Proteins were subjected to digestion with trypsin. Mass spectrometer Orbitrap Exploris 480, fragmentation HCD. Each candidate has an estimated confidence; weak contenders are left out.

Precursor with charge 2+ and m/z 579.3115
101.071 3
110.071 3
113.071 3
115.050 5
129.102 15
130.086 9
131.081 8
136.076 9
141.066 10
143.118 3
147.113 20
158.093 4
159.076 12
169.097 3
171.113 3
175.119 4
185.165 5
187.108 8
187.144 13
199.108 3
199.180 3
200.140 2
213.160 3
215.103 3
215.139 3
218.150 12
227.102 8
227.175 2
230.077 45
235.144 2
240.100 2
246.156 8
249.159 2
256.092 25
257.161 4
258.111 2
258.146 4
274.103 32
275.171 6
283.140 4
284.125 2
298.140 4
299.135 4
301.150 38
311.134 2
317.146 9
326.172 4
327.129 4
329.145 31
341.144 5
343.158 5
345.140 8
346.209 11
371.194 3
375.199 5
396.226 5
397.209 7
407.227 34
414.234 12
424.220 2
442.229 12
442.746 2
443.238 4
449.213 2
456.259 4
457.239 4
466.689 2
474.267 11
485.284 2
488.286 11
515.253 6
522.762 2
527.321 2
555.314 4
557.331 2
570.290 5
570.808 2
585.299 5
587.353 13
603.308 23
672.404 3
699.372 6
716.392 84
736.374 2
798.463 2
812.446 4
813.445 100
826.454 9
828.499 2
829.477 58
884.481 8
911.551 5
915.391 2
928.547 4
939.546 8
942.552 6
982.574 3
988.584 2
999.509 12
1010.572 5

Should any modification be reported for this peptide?
No, there is none to report.

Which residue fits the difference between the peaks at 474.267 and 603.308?
The gap amounts to 129.041; the matching residue is glutamate (E) at residue mass 129.043.

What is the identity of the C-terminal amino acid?
Lysine, K.

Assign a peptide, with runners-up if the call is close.
* GGDVILEQAQK	99%

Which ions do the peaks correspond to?
101.071 is imm. Q, 115.050 is b2, 129.102 is y1-H2O, 130.086 is y1-NH3, 147.113 is y1, 230.077 is b3, 257.161 is y2-H2O, 258.146 is y2-NH3, 275.171 is y2, 301.150 is a4, 311.134 is b4-H2O, 329.145 is b4, 346.209 is y3, 371.194 is internal LEQ, 414.234 is a5, 424.220 is b5-H2O, 442.229 is b5, 456.259 is y8-NH3²⁺, 457.239 is y4-NH3, 474.267 is y4, 527.321 is a6, 555.314 is b6, 585.299 is y5-H2O, 603.308 is y5, 699.372 is y6-NH3, 716.392 is y6, 812.446 is y7-NH3, 829.477 is y7, 928.547 is y8
Another precursor seems to contribute: GTDAPEVIEAR (2+), giving 159.076 is b2, 175.119 is y1, 246.156 is y2, 274.103 is b3, 345.140 is b4, 375.199 is y3, 488.286 is y4, 587.353 is y5, 813.445 is y7, 884.481 is y8, 999.509 is y9